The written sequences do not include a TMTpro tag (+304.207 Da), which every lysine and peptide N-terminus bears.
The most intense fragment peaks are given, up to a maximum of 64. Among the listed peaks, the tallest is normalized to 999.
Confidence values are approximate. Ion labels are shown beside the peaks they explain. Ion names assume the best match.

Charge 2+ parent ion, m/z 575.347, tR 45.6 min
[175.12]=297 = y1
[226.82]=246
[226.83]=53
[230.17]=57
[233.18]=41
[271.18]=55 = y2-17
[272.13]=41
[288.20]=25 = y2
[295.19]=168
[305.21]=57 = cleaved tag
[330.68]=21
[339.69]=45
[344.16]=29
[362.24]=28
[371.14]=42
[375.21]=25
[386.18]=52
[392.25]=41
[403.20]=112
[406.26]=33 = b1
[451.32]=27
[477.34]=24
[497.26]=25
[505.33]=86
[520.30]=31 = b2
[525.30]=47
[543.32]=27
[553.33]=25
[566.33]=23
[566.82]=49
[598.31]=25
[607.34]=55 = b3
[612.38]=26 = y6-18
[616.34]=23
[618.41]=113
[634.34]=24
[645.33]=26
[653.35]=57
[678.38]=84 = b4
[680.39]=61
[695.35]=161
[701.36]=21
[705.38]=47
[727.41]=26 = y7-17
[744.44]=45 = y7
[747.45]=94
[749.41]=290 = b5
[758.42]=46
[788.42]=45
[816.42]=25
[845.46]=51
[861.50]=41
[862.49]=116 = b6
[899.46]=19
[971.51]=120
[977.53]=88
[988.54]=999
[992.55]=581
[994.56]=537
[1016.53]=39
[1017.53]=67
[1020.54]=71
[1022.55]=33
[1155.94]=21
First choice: TNSAAILR - almost certain
Mods: only the fixed ones | Molecular formula: C43[13C]7H89N13[15N]2O15 | Bonds covered: 7 of 7 | Protein: Peptidyl-tRNA hydrolase (Bd2164, Q6ML56) | Protein positions: 29-36 | Organism: Bdellovibrio bacteriovorus
Another precursor seems to contribute: SLLENNR, charge 2, m/z 575.33; its peaks: 403.20 (y3); 505.33 (b2); 618.41 (b3); 645.33 (y5); 747.45 (b4); 758.42 (y6); 861.50 (b5)

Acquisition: Taxon: Bdellovibrio bacteriovorus HD100. Sample conditions: strain: HD100 and K-12 MG1655; material: cell pellet; genotype: wild type; medium: Ca/HEPES buffer. The peptides come from proteins digested with trypsin. Mass spectrometer: Orbitrap Fusion Lumos.